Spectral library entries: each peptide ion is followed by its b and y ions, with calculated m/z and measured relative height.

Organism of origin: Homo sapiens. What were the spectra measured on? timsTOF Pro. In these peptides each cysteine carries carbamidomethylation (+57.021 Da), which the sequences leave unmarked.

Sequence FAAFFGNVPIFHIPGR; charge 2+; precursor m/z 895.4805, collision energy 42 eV
290.150 324 b3
329.193 999 y3
437.218 157 b4
442.277 362 y4
579.336 275 y5
726.405 373 y6
755.351 146 b7
936.541 259 y8
1035.610 346 y9
1206.674 286 y11
1211.625 238 b11
1348.684 211 b12
1353.743 275 y12
1461.768 59 b13
1500.811 302 y13

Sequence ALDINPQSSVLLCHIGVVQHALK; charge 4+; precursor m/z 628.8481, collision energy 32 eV
260.197 106 y2
298.679 191 y5++
300.155 721 b3
331.234 271 y3
348.214 136 y6++
413.239 267 b4
468.293 242 y4
482.801 157 y9++
527.282 535 b5
551.330 371 y10++
596.352 384 y5
624.335 21 b6
631.345 494 y11++
687.887 397 y12++
695.420 191 y6
744.429 443 y13++
752.394 140 b7
793.964 64 y14++
794.488 108 y7
837.480 388 y15++
839.426 95 b8
851.510 715 y8
880.996 999 y16++
909.483 57 b17++
926.458 100 b9
945.025 129 y17++
964.594 403 y9
993.551 284 y18++
1050.573 127 y19++
1101.653 142 y10
1138.610 81 b11
1261.683 57 y11
1374.767 110 y12
1487.852 87 y13

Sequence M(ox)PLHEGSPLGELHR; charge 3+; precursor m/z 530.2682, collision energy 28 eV
312.178 999 y2
362.709 813 y6++
411.235 767 y7++
425.262 987 y3
554.305 511 y4
611.326 581 y5
624.281 651 b5
724.410 407 y6
768.334 244 b7
821.463 151 y7
1094.559 128 y10

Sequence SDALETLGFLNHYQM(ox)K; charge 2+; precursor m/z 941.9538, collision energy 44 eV
203.066 278 b2
274.103 999 b3
294.148 284 y2
387.187 319 b4
422.207 368 y3
516.230 201 b5
585.270 236 y4
617.278 389 b6
722.329 389 y5
730.362 354 b7
787.383 90 b8
934.452 305 b9
1047.536 458 b10
1096.524 264 y8
1153.546 340 y9

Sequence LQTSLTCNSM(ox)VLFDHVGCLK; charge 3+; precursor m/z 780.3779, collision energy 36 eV
242.150 506 b2
343.198 757 b3
357.192 110 y6++
414.705 269 y7++
420.228 172 y3
430.230 101 b4
477.249 999 y4
488.239 295 y8++
543.314 326 b5
544.781 396 y9++
576.317 396 y5
594.316 326 y10++
644.361 198 b6
667.833 361 y11++
711.349 334 y12++
713.376 370 y6
768.371 467 y13++
828.403 449 y7
848.386 238 y14++
898.910 585 y15++
918.435 97 b8
931.942 357 b16++
955.452 731 y16++
960.453 295 b17++
975.472 612 y8
998.968 361 y17++
1005.467 123 b9
1040.469 220 b18++
1049.492 722 y18++
1088.556 330 y9
1097.010 141 b19++
1113.521 251 y19++
1152.502 48 b10
1187.624 44 y10
1251.571 101 b11
1334.660 106 y11
1421.692 92 y12

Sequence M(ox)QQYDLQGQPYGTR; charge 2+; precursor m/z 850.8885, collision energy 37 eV
276.101 280 b2
276.167 270 y2
333.188 375 y3
404.160 480 b3
496.251 245 y4
567.223 619 b4
593.304 999 y5
682.250 400 b5
721.363 160 y6
778.384 335 y7
795.334 185 b6
906.443 285 y8
923.393 215 b7
980.414 50 b8
1019.527 195 y9
1108.473 145 b9
1134.554 135 y10
1297.617 290 y11
1368.589 105 b11
1425.676 165 y12

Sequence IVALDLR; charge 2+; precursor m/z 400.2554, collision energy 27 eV
284.197 193 b3
288.203 999 y2
403.230 202 y3
516.314 453 y4
587.351 867 y5
686.420 347 y6

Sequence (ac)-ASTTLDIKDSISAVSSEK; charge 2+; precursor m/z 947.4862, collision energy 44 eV
403.182 440 b4
450.219 85 y4
516.266 525 b5
549.288 525 y5
620.325 229 y6
631.293 999 b6
707.357 398 y7
744.377 356 b7
907.473 203 y9
987.499 406 b9
1022.500 322 y10
1150.595 449 y11
1274.647 364 b12
1378.706 364 y13

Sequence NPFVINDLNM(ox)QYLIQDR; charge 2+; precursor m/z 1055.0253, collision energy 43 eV
290.146 586 y2
359.171 356 b3
418.204 999 y3
458.240 924 b4
531.289 408 y4
571.324 389 b5
644.373 450 y5
685.367 263 b6
800.394 263 b7
807.436 141 y6
913.478 319 b8
935.495 385 y7
1027.521 155 b9
1082.530 150 y8
1174.556 66 b10
1196.573 206 y9
1302.615 98 b11
1309.657 263 y10
1424.684 183 y11
1538.727 263 y12
1578.762 117 b13
1651.811 211 y13
1691.846 52 b14

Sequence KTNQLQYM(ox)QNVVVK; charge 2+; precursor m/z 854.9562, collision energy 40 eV
246.181 307 y2
344.193 489 b3
345.250 999 y3
444.318 426 y4
472.251 692 b4
558.361 412 y5
585.336 168 b5
686.420 286 y6
713.394 419 b6
833.455 77 y7
876.457 230 b7
996.518 650 y8
1023.493 412 b8
1124.577 671 y9
1237.661 147 y10
1265.594 203 b10
1364.663 147 b11
1365.719 154 y11
1463.731 426 b12
1479.762 161 y12
1580.810 196 y13

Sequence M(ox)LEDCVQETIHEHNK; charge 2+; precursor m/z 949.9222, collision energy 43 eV
261.156 108 y2
398.215 607 y3
505.196 754 b4
527.257 490 y4
664.316 500 y5
764.295 264 b6
777.400 999 y6
878.448 558 y7
892.354 490 b7
1007.490 715 y8
1021.396 548 b8

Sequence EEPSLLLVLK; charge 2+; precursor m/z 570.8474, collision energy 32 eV
259.092 666 b2
260.197 719 y2
359.265 483 y3
472.349 666 y4
585.433 999 y5
698.517 494 y6
785.549 215 y7
882.602 719 y8

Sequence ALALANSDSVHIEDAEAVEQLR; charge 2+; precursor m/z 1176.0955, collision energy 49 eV
256.166 945 b3
288.203 540 y2
369.250 770 b4
416.262 999 y3
545.304 823 y4
554.330 823 b6
641.362 716 b7
644.373 607 y5
715.410 729 y6
756.389 635 b8
843.421 135 b9
844.452 310 y7
915.489 716 y8
942.489 621 b10
1030.516 419 y9
1079.548 135 b11
1159.559 607 y10
1192.632 189 b12
1272.643 324 y11
1409.702 594 y12
1595.802 459 y14
1636.781 540 b16

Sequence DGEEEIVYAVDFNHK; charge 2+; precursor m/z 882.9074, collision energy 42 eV
284.172 623 y2
302.098 999 b3
398.215 463 y3
431.141 463 b4
545.283 349 y4
560.183 718 b5
660.310 516 y5
673.268 704 b6
759.378 362 y6
772.336 208 b7
830.416 644 y7
935.399 342 b8
993.479 469 y8
1006.436 74 b9
1092.547 469 y9
1105.505 295 b10
1205.631 201 y10
1334.674 516 y11
1463.717 228 y12